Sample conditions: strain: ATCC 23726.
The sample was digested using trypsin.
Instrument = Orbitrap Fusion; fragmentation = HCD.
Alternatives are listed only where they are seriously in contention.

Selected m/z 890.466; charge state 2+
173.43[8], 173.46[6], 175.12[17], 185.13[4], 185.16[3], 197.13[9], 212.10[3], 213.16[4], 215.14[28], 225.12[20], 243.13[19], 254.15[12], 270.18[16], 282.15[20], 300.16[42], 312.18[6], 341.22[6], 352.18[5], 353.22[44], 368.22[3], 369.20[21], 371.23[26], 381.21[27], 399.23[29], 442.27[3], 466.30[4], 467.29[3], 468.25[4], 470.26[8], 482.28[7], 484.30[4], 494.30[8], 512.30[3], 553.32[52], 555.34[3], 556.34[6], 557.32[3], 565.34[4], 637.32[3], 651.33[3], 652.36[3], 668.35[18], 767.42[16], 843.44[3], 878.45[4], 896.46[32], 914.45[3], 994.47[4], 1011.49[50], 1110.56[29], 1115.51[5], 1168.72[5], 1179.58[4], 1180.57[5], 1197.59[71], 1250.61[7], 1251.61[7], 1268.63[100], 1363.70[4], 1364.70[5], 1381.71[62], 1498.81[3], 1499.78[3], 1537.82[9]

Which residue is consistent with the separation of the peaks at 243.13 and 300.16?
Subtraction gives 57.03, which matches the residue mass of glycine (G) (57.02).

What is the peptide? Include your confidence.
1. EIGVIASVDEVDAIGHR, very high

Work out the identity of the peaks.
175.12 y1, 312.18 y2, 369.20 y3, 482.28 y4, 553.32 y5, 668.35 y6, 767.42 y7, 896.46 y8, 1011.49 y9, 1110.56 y10, 1197.59 y11, 1268.63 y12, 1381.71 y13, 1537.82 y15, 243.13 b2, 300.16 b3, 399.23 b4, 352.18 y3-NH3, 651.33 y6-NH3, 878.45 y8-H2O, 994.47 y9-NH3, 1179.58 y11-H2O, 1180.57 y11-NH3, 1250.61 y12-H2O, 1251.61 y12-NH3, 1363.70 y13-H2O, 1364.70 y13-NH3, 225.12 b2-H2O, 282.15 b3-H2O, 381.21 b4-H2O, 494.30 b5-H2O, 565.34 b6-H2O, 215.14 a2, 371.23 a4, 185.13 int. IA, 185.16 int. VI-CO, 213.16 int. VI, 270.18 int. IGV, 341.22 int. GVIA

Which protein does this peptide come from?
Acetate kinase (ackA, Q8RED7), residues 76 to 92.

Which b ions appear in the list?
b2, b3 and b4.

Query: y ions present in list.
y1, y2, y3, y4, y5, y6, y7, y8, y9, y10, y11, y12, y13 and y15.

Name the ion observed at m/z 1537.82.
m/z 1537.82 is labelled y15, which refers to the last 15 residues (GVIASVDEVDAIGHR), charge 1+.